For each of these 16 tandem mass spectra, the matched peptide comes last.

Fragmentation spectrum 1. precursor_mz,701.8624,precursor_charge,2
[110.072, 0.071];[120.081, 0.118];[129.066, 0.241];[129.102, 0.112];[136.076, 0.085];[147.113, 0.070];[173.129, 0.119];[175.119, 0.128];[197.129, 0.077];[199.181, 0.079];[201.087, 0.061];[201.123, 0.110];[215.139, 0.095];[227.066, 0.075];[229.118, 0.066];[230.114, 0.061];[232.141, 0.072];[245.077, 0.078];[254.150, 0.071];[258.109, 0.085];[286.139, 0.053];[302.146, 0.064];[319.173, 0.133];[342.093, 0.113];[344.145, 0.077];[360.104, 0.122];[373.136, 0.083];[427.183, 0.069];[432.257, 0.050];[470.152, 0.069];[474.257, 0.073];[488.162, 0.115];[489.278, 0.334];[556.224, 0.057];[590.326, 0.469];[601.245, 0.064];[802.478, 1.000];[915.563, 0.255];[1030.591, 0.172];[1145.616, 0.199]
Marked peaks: 129.066 = b2; 173.129 = int LS-CO; 175.119 = y1; 197.129 = int LT-H2O; 201.087 = int AE; 201.123 = int LS; 215.139 = int LT; 227.066 = int ED-H2O; 229.118 = int DI; 230.114 = a3; 232.141 = y2; 245.077 = int ED; 258.109 = b3; 302.146 = y3-NH3; 319.173 = y3; 342.093 = int EDD-H2O; 344.145 = int DDI; 360.104 = int EDD; 373.136 = b4; 432.257 = y4; 470.152 = b5-H2O; 488.162 = b5; 489.278 = y5; 590.326 = y6; 601.245 = b6; 802.478 = y8; 915.563 = y9; 1030.591 = y10; 1145.616 = y11
Proposed peptide: GAEDDIVLTGLSGR, 99%
PTMs: none
Intensity explained: 84%

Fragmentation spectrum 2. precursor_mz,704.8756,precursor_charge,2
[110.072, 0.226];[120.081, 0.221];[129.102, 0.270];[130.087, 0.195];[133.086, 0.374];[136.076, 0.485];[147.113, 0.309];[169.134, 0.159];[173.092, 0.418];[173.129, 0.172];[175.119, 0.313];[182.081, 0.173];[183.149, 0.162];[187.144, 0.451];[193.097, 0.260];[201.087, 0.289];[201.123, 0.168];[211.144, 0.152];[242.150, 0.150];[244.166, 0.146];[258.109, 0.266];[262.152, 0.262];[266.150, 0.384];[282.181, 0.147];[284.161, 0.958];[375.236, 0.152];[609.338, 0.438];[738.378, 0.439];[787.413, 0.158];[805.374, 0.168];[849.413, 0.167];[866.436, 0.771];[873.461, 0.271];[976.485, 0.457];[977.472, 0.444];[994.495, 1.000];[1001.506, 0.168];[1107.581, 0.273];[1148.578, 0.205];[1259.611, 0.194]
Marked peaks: 120.081 = F immonium; 173.129 = a2; 175.119 = y1; 201.123 = b2; 242.150 = int IQ; 258.109 = int QE; 262.152 = y2; 284.161 = b3-H2O; 375.236 = y3; 609.338 = y5; 738.378 = y6; 849.413 = y7-NH3; 866.436 = y7; 976.485 = y8-H2O; 977.472 = y8-NH3; 994.495 = y8; 1107.581 = y9
Proposed peptide: LSTIQQESFLSR, 99%
PTMs: none
Intensity explained: 54%
Protein's organism: Spodoptera frugiperda

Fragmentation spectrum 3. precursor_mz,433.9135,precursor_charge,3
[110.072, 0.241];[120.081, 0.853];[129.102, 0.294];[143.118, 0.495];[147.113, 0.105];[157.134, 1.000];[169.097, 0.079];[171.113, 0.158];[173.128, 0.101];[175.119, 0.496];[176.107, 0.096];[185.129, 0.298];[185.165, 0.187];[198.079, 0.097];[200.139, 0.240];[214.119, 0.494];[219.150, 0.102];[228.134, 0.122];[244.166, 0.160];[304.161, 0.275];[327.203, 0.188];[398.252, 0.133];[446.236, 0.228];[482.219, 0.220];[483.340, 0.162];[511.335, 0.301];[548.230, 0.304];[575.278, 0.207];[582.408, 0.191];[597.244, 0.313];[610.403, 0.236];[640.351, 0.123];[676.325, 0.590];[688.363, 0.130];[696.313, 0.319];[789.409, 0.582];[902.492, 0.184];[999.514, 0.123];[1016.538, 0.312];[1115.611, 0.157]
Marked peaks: 157.134 = a2; 175.119 = y1; 185.129 = b2; 304.161 = y2; 327.203 = int LVN; 548.230 = y4; 676.325 = y5; 789.409 = y6; 902.492 = y7; 999.514 = y8-NH3; 1016.538 = y8; 1115.611 = y9
Proposed peptide: ALVNLLKDEER, 99%
PTMs: none
Intensity explained: 41%
Protein's organism: Spodoptera frugiperda

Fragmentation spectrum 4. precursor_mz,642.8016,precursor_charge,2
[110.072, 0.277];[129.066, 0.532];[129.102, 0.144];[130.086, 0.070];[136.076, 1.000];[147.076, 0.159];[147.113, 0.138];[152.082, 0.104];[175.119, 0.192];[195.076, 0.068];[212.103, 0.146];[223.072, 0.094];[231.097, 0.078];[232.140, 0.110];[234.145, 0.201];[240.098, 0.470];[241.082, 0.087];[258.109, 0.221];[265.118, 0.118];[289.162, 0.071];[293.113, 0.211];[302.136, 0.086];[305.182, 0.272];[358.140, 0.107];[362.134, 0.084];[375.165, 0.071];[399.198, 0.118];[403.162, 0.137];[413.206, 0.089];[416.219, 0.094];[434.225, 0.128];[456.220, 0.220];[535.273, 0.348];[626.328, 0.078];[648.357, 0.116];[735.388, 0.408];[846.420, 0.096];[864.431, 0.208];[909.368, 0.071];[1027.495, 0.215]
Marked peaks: 129.102 = y1-H2O; 130.086 = y1-NH3; 136.076 = Y immonium; 147.113 = y1; 231.097 = int TE; 234.145 = y2; 240.098 = b2-H2O; 241.082 = b2-NH3; 258.109 = b2; 265.118 = int YE-CO; 293.113 = int YE; 302.136 = int TEA; 305.182 = y3; 403.162 = b3-H2O; 416.219 = y4-H2O; 434.225 = y4; 535.273 = y5; 648.357 = y6; 735.388 = y7; 846.420 = y8-H2O; 864.431 = y8; 1027.495 = y9
Proposed peptide: EQYESITEASK, 99%
PTMs: none
Intensity explained: 65%

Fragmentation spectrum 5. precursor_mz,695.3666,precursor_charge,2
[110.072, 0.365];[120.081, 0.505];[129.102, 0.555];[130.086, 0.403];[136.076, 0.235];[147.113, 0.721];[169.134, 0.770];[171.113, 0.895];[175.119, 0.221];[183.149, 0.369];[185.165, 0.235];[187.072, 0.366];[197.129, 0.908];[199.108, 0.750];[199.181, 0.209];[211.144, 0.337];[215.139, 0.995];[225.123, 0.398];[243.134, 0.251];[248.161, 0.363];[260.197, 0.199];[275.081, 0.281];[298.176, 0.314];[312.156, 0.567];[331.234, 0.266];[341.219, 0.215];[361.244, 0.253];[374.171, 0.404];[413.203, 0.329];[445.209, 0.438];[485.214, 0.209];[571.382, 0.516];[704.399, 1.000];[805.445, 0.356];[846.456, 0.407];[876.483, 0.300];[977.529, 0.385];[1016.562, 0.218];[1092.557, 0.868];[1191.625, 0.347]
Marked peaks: 120.081 = F immonium; 129.102 = y1-H2O; 130.086 = y1-NH3; 147.113 = y1; 169.134 = int PV-CO; 171.113 = a2; 197.129 = int PV; 199.108 = b2; 260.197 = y2; 298.176 = b3; 312.156 = int PVD; 331.234 = y3; 374.171 = int PFE; 413.203 = b4; 445.209 = int PFEA; 704.399 = y6; 805.445 = y7; 876.483 = y8; 977.529 = y9; 1092.557 = y10; 1191.625 = y11
Proposed peptide: TPVDTATPFEALK, 99%
PTMs: none
Intensity explained: 64%

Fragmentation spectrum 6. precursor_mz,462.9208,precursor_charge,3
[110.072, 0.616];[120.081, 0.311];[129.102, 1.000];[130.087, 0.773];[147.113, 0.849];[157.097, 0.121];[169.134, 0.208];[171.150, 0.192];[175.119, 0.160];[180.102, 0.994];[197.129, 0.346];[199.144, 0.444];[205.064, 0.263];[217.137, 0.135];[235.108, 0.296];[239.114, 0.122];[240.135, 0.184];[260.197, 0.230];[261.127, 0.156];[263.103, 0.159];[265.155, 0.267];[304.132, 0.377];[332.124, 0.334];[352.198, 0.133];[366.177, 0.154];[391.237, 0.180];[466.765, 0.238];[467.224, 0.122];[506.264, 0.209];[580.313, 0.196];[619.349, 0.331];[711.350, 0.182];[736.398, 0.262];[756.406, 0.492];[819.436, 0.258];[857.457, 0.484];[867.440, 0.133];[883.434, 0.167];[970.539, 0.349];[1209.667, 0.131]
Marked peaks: 110.072 = H immonium; 129.102 = y1-H2O; 130.087 = y1-NH3; 147.113 = y1; 197.129 = b2-CH4SO; 260.197 = y2; 261.127 = b2; 304.132 = int M(ox)GV; 352.198 = int LTH; 366.177 = int HLD; 391.237 = y3; 467.224 = int THLD; 506.264 = y4; 619.349 = y5; 756.406 = y6; 857.457 = y7; 970.539 = y8; 1209.667 = y11-CH4SO
Proposed peptide: IM(ox)GVLTHLDMIK, 99%
PTMs: oxidation on M2
Intensity explained: 55%

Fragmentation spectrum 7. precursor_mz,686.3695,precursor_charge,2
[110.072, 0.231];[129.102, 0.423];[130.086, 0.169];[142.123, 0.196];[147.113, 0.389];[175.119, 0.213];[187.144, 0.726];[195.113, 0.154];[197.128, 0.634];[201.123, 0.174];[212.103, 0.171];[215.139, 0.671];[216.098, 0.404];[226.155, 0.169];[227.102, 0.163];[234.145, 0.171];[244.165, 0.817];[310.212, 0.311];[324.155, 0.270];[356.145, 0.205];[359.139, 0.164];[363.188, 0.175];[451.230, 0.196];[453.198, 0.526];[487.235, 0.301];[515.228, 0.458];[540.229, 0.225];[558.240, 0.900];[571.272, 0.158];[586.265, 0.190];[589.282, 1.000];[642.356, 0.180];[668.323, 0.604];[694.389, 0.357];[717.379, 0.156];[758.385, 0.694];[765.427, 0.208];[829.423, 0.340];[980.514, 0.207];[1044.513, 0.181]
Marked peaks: 129.102 = y1-H2O; 130.086 = y1-NH3; 147.113 = y1; 187.144 = a2; 197.128 = b2-H2O; 215.139 = b2; 226.155 = y2-H2O; 244.165 = y2; 310.212 = b3-H2O; 359.139 = int PNM(ox); 515.228 = int PNM(ox)GV; 694.389 = y7-CH4SO; 758.385 = y7; 765.427 = y8-CH4SO; 829.423 = y8; 980.514 = y10-CH4SO; 1044.513 = y10
Proposed peptide: ITLSQAPNM(ox)GVPK, 99%
PTMs: oxidation on M9
Intensity explained: 50%

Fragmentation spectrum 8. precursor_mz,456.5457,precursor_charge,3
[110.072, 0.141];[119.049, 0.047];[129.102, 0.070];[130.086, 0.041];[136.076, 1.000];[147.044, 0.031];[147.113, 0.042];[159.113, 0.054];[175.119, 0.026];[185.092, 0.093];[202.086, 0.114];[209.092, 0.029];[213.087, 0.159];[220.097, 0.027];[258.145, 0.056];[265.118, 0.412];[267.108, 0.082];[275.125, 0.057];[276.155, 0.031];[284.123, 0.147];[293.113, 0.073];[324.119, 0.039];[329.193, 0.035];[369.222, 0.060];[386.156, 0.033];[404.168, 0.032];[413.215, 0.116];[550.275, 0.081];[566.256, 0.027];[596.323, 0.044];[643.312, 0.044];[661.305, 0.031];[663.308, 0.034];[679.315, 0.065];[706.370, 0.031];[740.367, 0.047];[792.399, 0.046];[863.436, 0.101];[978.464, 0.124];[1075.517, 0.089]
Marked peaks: 110.072 = H immonium; 129.102 = y1-H2O; 130.086 = y1-NH3; 136.076 = Y immonium; 147.113 = y1; 185.092 = int PD-CO; 213.087 = int PD; 258.145 = y2-H2O; 265.118 = a2; 267.108 = int EH; 275.125 = int HH; 276.155 = y2; 284.123 = int PDA; 293.113 = b2; 386.156 = int EHH-H2O; 404.168 = int EHH; 413.215 = y3; 550.275 = y4; 661.305 = y5-H2O; 663.308 = int PDALEH; 679.315 = y5; 792.399 = y6; 863.436 = y7; 978.464 = y8; 1075.517 = y9
Proposed peptide: YEPDALEHHEK, 99%
PTMs: none
Intensity explained: 83%

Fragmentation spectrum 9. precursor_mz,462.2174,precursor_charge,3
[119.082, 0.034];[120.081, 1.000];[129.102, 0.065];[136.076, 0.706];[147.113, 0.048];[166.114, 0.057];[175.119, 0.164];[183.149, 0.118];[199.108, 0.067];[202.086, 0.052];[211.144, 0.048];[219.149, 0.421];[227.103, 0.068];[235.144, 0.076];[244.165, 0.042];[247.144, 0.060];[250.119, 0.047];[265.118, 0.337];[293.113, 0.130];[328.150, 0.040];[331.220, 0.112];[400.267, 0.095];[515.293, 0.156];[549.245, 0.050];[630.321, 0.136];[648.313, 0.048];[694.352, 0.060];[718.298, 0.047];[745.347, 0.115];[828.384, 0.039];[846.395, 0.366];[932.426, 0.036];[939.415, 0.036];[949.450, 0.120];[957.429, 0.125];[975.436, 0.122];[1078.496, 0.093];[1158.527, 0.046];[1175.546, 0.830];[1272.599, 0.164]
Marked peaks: 120.081 = F immonium; 129.102 = y1-H2O; 136.076 = Y immonium; 147.113 = y1; 219.149 = a2; 244.165 = y2; 247.144 = b2; 265.118 = int YE-CO; 293.113 = int YE; 400.267 = y3; 515.293 = y4; 630.321 = y5; 745.347 = y6; 828.384 = y7-H2O; 846.395 = y7; 957.429 = y8-H2O; 975.436 = y8
Proposed peptide: FVYETDDDRPK, 99%
PTMs: none
Intensity explained: 62%

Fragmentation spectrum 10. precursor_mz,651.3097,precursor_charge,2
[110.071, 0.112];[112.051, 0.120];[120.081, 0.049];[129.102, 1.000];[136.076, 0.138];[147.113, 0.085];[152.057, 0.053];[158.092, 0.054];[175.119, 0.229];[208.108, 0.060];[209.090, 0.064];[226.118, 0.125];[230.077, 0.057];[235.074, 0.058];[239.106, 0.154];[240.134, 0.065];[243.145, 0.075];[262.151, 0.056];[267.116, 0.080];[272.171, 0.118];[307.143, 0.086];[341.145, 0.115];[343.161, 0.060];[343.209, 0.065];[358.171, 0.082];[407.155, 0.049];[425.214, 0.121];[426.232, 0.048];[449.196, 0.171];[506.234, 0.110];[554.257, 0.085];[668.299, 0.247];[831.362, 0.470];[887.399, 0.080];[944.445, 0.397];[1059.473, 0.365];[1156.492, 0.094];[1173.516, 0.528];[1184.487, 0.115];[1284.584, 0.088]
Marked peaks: 136.076 = Y immonium; 158.092 = y1-NH3; 175.119 = y1; 226.118 = b2-NH3; 230.077 = int ND; 243.145 = b2; 262.151 = y2; 341.145 = b3-NH3; 343.161 = int NDL; 358.171 = b3; 407.155 = int YNE; 425.214 = y3; 554.257 = y4; 668.299 = y5; 831.362 = y6; 944.445 = y7; 1059.473 = y8; 1156.492 = y9-NH3; 1173.516 = y9
Proposed peptide: KNDLYNEYSR, 99%
PTMs: none
Intensity explained: 55%

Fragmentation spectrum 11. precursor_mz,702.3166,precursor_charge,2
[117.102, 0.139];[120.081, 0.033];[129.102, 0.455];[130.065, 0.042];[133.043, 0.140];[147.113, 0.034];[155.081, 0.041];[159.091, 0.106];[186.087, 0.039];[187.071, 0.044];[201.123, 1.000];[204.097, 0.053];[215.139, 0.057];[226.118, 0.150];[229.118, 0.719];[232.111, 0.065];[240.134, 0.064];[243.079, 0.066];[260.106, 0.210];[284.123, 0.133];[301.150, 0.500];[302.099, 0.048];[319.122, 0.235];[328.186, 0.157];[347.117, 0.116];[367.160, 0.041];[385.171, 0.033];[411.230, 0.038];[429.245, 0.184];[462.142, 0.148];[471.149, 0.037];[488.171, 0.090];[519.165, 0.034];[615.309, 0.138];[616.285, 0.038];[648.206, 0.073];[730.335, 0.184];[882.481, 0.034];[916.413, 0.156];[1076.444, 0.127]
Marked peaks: 133.043 = C(cam) immonium; 159.091 = W immonium; 186.087 = y2-H2O; 187.071 = y2-NH3; 201.123 = a2; 204.097 = y2; 226.118 = int PQ; 229.118 = b2; 232.111 = int VC(cam)-CO; 260.106 = int VC(cam); 284.123 = y3-NH3; 301.150 = y3; 302.099 = int DGE; 319.122 = int C(cam)W-CO; 328.186 = b3; 347.117 = int C(cam)W; 429.245 = y4; 462.142 = int C(cam)WD; 519.165 = int C(cam)WDG; 615.309 = y6; 730.335 = y7; 916.413 = y8; 1076.444 = y9
Proposed peptide: DIVC(cam)WDGEKPQG, 99%
PTMs: carbamidomethylation on C4
Intensity explained: 78%

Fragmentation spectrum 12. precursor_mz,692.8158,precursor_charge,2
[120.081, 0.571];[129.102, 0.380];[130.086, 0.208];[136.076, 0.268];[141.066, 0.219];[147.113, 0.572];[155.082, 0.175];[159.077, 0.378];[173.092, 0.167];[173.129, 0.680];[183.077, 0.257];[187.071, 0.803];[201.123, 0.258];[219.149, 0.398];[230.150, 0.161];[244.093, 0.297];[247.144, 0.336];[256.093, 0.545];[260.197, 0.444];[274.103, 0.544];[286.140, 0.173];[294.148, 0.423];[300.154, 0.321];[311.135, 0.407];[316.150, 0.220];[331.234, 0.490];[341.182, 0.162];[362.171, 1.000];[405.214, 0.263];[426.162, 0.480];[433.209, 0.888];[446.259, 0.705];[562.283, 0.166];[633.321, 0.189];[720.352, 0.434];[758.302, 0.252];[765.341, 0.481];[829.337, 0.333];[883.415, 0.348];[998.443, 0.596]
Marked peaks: 129.102 = y1-H2O; 130.086 = y1-NH3; 136.076 = Y immonium; 147.113 = y1; 159.077 = a2; 187.071 = b2; 256.093 = b3-H2O; 274.103 = b3; 316.150 = int SID; 433.209 = y8-H2O++; 562.283 = y5; 633.321 = y6; 720.352 = y7; 883.415 = y8; 998.443 = y9
Proposed peptide: GESIDYSADSNVK, 99%
PTMs: none
Intensity explained: 41%

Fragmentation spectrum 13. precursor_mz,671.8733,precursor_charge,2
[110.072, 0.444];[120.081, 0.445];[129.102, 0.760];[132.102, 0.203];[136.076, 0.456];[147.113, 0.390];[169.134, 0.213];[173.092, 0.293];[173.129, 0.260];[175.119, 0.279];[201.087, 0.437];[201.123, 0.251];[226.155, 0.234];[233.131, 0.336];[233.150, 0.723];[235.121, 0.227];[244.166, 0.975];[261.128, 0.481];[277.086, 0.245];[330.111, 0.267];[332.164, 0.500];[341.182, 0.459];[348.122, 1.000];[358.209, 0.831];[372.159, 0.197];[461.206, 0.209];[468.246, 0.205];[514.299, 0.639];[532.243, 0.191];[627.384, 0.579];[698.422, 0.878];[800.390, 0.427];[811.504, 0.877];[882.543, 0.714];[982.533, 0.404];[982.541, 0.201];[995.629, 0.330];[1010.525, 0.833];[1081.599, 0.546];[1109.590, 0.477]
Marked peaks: 129.102 = y1-H2O; 147.113 = y1; 173.092 = a2; 201.087 = b2; 226.155 = y2-H2O; 233.131 = int M(ox)L-CO; 244.166 = y2; 261.128 = int M(ox)L; 277.086 = int EM(ox); 330.111 = b3-H2O; 332.164 = int M(ox)LA; 341.182 = y3-NH3; 348.122 = b3; 358.209 = y3; 461.206 = b4; 468.246 = b5-CH4SO; 514.299 = y5; 532.243 = b5; 627.384 = y6; 698.422 = y7; 811.504 = y8; 882.543 = y9; 995.629 = y10
Proposed peptide: AEM(ox)LALALGVNPK, 99%
PTMs: oxidation on M3
Intensity explained: 64%

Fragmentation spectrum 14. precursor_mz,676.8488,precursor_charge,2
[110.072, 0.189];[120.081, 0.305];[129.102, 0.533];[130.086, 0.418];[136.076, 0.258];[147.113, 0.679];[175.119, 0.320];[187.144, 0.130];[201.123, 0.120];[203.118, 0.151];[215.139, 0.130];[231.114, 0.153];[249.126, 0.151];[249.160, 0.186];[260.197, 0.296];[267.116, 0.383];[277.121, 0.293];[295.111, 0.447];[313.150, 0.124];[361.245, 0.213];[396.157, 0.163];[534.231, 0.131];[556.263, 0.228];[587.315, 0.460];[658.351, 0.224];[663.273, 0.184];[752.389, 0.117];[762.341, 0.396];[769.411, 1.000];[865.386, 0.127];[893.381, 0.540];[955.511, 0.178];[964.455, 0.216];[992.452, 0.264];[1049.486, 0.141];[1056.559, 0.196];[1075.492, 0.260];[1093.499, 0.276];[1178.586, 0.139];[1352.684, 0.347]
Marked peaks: 120.081 = F immonium; 129.102 = y1-H2O; 130.086 = y1-NH3; 147.113 = y1; 260.197 = y2; 361.245 = y3; 534.231 = b4; 663.273 = b5; 762.341 = b6; 865.386 = a7; 893.381 = b7; 964.455 = a8; 992.452 = b8; 1075.492 = b9-H2O; 1093.499 = b9; 1352.684 = parent
Proposed peptide: FRDDEVMVTLK, 99%
PTMs: none
Intensity explained: 47%

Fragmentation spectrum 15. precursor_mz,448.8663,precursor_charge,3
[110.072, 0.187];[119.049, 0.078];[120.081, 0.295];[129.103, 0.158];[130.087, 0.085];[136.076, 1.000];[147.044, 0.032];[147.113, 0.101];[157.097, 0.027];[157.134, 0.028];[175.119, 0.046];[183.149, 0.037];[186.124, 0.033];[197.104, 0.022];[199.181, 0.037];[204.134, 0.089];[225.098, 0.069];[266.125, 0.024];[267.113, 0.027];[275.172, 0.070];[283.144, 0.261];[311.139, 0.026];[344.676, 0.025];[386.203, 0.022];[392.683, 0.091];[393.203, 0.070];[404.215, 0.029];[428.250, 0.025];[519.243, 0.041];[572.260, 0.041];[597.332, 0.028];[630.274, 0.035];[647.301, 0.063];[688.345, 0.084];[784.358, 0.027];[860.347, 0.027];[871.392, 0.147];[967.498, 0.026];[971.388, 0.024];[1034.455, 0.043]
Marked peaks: 110.072 = H immonium; 120.081 = F immonium; 129.103 = y1-H2O; 130.087 = y1-NH3; 136.076 = Y immonium; 147.113 = y1; 186.124 = y2-H2O; 197.104 = int SH-CO; 204.134 = y2; 225.098 = int SH; 266.125 = int HQ; 275.172 = y3; 283.144 = a2; 311.139 = b2; 386.203 = y4-H2O; 392.683 = y7++; 404.215 = y4; 519.243 = y5; 630.274 = y6-NH3; 647.301 = y6; 784.358 = y7; 871.392 = y8; 1034.455 = y9
Proposed peptide: YFYSHQDEAGK, 99%
PTMs: none
Intensity explained: 81%

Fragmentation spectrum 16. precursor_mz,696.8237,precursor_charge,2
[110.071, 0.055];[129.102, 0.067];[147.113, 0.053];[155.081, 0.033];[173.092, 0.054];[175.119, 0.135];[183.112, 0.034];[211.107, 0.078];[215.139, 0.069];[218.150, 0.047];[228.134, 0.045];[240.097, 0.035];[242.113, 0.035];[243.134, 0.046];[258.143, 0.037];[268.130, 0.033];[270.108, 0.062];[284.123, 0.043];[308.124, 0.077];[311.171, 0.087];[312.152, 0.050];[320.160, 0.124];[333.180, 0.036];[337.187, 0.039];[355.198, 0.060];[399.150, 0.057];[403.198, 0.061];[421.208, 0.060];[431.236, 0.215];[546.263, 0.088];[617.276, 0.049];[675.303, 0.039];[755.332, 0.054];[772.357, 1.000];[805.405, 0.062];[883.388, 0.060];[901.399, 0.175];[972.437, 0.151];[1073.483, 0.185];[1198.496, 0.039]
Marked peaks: 129.102 = y1-H2O; 147.113 = y1; 211.107 = b2-NH3; 218.150 = y2; 228.134 = b2; 333.180 = y3; 805.405 = y8
Proposed peptide: INNDMSNASIDAK, 90%
PTMs: none
Intensity explained: 10%

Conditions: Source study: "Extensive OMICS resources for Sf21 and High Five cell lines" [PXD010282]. The study covers Spodoptera frugiperda and Trichoplusia ni. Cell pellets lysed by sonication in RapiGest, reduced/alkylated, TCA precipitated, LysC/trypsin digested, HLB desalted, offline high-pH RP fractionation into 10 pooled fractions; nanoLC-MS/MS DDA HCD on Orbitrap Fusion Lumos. Peptides were generated by digestion with trypsin. Multiply charged fragments may be listed at their singly charged m/z, since the data were charge-deconvoluted.